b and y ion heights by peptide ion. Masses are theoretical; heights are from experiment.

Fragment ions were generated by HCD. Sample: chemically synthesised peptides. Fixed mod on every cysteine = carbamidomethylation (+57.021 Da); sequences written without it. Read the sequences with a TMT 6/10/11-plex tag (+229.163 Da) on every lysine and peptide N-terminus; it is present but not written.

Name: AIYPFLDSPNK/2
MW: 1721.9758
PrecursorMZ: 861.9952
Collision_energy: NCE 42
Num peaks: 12
301.2073 100 b_1
376.2757 16 y_1
414.2914 55 b_2
490.3187 4 y_2
577.3547 18 b_3
587.3714 18 y_3
674.4075 18 b_4
789.4304 4 y_5
821.4759 2 b_5
902.5145 2 y_6
1049.5829 3 y_7
1146.6356 3 y_8

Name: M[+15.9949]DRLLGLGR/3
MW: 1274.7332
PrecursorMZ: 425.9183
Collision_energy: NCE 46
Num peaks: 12
175.1190 87 y_1
232.1404 21 y_2
324.6705 2 b_3^2
345.2245 11 y_3
377.2056 2 b_1
392.7612 25 y_7^2
402.2459 100 y_4
450.2747 16 y_8^2
466.2653 3 b_6^2
515.3300 68 y_5
551.3181 2 b_8^2
628.4141 30 y_6

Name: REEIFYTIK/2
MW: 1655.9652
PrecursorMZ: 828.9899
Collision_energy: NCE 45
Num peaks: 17
376.2757 100 y_1
379.2239 2 b_4^2
386.2713 53 b_1
452.7581 8 b_5^2
489.3598 27 y_2
515.3139 20 b_2
590.4075 25 y_3
644.3565 57 b_3
753.4708 14 y_4
757.4406 12 b_4
900.5392 10 y_5
904.5090 14 b_5
1013.6233 2 y_6
1067.5723 8 b_6
1168.6200 8 b_7
1271.7085 2 y_8
1281.7041 6 b_8

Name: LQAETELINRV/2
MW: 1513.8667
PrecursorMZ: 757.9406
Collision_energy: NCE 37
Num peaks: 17
343.2543 100 b_1
388.2303 12 y_3
471.3128 59 b_2
501.3144 12 y_4
542.3500 18 b_3
614.3984 24 y_5
671.3926 35 b_4
699.4011 24 b_10^2
743.4410 6 y_6
772.4402 18 b_5
844.4887 24 y_7
901.4828 71 b_6
973.5313 12 y_8
1014.5669 53 b_7
1044.5684 29 y_9
1127.6510 12 b_8
1172.6270 35 y_10

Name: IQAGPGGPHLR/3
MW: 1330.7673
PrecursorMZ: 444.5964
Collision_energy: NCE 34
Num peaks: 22
175.1190 18 y_1
213.1346 7 y_3^2
261.6610 17 y_4^2
288.2030 12 y_2
290.1717 13 y_5^2
318.6824 9 y_6^2
343.2543 29 b_1
367.2088 68 y_7^2
395.7196 14 y_8^2
425.2619 13 y_3
471.3128 84 b_2
522.3147 33 y_4
522.7930 3 b_9^2
542.3500 32 b_3
579.3362 31 y_5
599.3714 100 b_4
636.3576 87 y_6
733.4104 44 y_7
753.4457 5 b_6
790.4318 13 y_8
810.4671 7 b_7
861.4689 4 y_9

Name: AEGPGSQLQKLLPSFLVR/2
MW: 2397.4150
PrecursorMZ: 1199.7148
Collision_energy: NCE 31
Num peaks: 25
175.1190 64 y_1
274.1874 8 y_2
301.2073 49 b_1
387.2714 8 y_3
430.2499 77 b_2
487.2714 33 b_3
534.3398 7 y_4
641.3456 11 b_5
715.4583 8 y_10^2
718.4246 100 y_6
727.9220 24 b_10^2
728.3776 13 b_6
784.4641 49 b_11^2
831.5087 49 y_7
841.0061 56 b_12^2
856.4362 27 b_7
889.5325 29 b_13^2
956.5827 37 y_15^2
969.5203 11 b_8
985.0934 68 y_16^2
1006.5827 10 b_15^2
1049.6147 31 y_17^2
1063.1248 11 b_16^2
1097.5789 9 b_9
1112.6589 21 b_17^2

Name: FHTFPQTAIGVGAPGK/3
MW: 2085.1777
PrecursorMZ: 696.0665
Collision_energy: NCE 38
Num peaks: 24
265.6786 17 y_3^2
308.1762 5 b_3^2
376.2757 14 y_1
377.2386 5 b_1
381.7104 9 b_4^2
430.2368 4 b_5^2
433.2972 14 y_2
494.2661 21 b_6^2
514.2975 11 b_2
530.3500 100 y_3
544.7900 16 b_7^2
580.3085 14 b_8^2
601.3871 11 y_4
615.3452 18 b_3
636.8505 2 b_9^2
658.4086 32 y_5
665.3613 6 b_10^2
757.4769 5 y_6
762.4136 48 b_4
814.4984 16 y_7
927.5825 3 y_8
987.5250 2 b_6
998.6196 1 y_9
1159.6097 1 b_8

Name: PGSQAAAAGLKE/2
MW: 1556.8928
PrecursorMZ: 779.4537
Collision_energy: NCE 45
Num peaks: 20
327.2230 5 b_1
384.2444 36 b_2
471.2765 57 b_3
505.3183 64 y_2
599.3350 96 b_4
618.4024 21 y_3
670.3721 97 b_5
675.4238 54 y_4
705.9271 5 b_11^2
741.4092 100 b_6
746.4610 38 y_5
812.4464 64 b_7
817.4981 30 y_6
883.4835 33 b_8
888.5352 24 y_7
940.5049 37 b_9
959.5723 14 y_8
1053.5890 13 b_10
1087.6309 4 y_9
1231.6843 5 y_11

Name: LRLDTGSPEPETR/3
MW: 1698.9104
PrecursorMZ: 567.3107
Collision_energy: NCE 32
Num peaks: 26
175.1190 17 y_1
250.1813 5 b_2^2
251.6346 4 y_4^2
276.1666 93 y_2
343.2543 1 b_1
364.2368 100 b_4^2
364.6823 15 y_6^2
408.1983 1 y_7^2
414.7607 6 b_5^2
443.2714 5 b_6^2
486.7874 22 b_7^2
502.2620 60 y_4
535.3138 3 b_8^2
599.8351 74 b_9^2
631.3046 5 y_5
648.3615 6 b_10^2
712.8828 66 b_11^2
727.4664 2 b_4
728.3574 25 y_6
763.4066 6 b_12^2
815.3893 4 y_7
872.4108 7 y_8
885.5355 2 b_6
972.5676 6 b_7
973.4585 26 y_9
1198.6630 5 b_9